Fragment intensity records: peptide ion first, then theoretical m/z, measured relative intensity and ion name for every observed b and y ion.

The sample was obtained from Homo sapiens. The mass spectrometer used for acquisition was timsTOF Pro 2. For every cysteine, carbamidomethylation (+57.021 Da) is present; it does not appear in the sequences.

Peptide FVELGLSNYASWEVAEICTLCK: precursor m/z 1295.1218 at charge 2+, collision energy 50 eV
-----
376.187 / 81 b3
521.275 / 89 y4
659.376 / 43 b6
681.306 / 40 y5
923.432 / 41 y7
1093.538 / 57 y9
1094.552 / 56 b10
1181.584 / 40 b11
1222.581 / 43 y10
1496.706 / 100 b13
-----

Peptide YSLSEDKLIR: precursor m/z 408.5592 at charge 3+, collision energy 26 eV
-----
401.287 / 66 y3
430.745 / 84 y7^2
451.219 / 100 b4
487.287 / 62 y8^2
529.382 / 30 y4
644.409 / 50 y5
773.452 / 22 y6
860.484 / 78 y7
-----

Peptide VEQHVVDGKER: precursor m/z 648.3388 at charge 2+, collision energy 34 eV
-----
357.177 / 44 b3
489.278 / 100 y4
593.304 / 53 b5
604.305 / 41 y5
703.373 / 46 y6
802.442 / 46 y7
939.501 / 16 y8
-----

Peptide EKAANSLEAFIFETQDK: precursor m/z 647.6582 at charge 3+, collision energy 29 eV
-----
422.214 / 45 b8^2
440.724 / 56 y7^2
457.733 / 63 b9^2
491.246 / 34 y4
514.258 / 37 y8^2
531.267 / 84 b10^2
620.289 / 51 y5
714.378 / 19 b7
767.357 / 81 y6
776.388 / 100 b14^2
843.421 / 36 b8
880.441 / 66 y7
906.462 / 14 y16^2
914.458 / 69 b9
1027.510 / 37 y8
1061.526 / 51 b10
1174.610 / 33 b11
1227.589 / 52 y10
-----

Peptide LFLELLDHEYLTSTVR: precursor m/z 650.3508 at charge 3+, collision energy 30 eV
-----
261.160 / 60 b2
374.244 / 48 b3
462.267 / 24 y4
491.274 / 63 b8^2
503.286 / 22 b4
553.285 / 69 y9^2
555.795 / 100 b9^2
563.315 / 32 y5
610.799 / 57 y10^2
616.370 / 23 b5
637.327 / 53 b10^2
667.341 / 86 y11^2
676.399 / 44 y6
723.883 / 11 y12^2
788.404 / 40 y13^2
839.462 / 13 y7
844.946 / 59 y14^2
918.481 / 72 y15^2
968.505 / 36 y8
1105.564 / 51 y9
1110.583 / 39 b9
1220.591 / 59 y10
1273.646 / 46 b10
1333.675 / 12 y11
-----

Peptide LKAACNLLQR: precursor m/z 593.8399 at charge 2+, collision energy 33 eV
-----
242.186 / 7 b2
303.178 / 8 y2
313.223 / 14 b3
384.261 / 1 b4
416.262 / 8 y3
529.346 / 11 y4
544.291 / 7 b5
643.389 / 26 y5
658.334 / 4 b6
771.418 / 4 b7
803.419 / 31 y6
874.456 / 30 y7
884.502 / 9 b8
945.493 / 100 y8
1073.588 / 6 y9
-----

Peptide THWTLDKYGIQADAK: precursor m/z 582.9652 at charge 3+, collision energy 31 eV
-----
218.150 / 57 y2
239.114 / 79 b2
425.193 / 46 b3
433.224 / 69 y8^2
526.241 / 16 b4
532.273 / 73 y5
551.769 / 73 b9^2
611.327 / 79 y11^2
639.325 / 30 b5
645.357 / 81 y6
661.851 / 15 y12^2
702.378 / 100 y7
754.352 / 15 b6
865.441 / 67 y8
882.447 / 36 b7
1108.563 / 15 y10
-----

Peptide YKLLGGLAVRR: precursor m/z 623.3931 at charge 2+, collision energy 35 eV
-----
292.166 / 60 b2
331.220 / 19 y2
405.250 / 90 b3
430.288 / 22 y3
518.334 / 23 b4
575.355 / 39 b5
614.410 / 22 y5
671.431 / 44 y6
728.453 / 100 y7
841.537 / 50 y8
954.621 / 47 y9
1071.667 / 9 b10
1082.716 / 29 y10
-----

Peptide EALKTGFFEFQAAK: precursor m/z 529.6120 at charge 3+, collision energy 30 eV
-----
289.187 / 100 y3
347.182 / 87 y6^2
417.246 / 83 y4
420.716 / 76 y7^2
564.314 / 80 y5
693.357 / 66 y6
729.393 / 75 y13^2
840.425 / 43 y7
987.493 / 29 y8
-----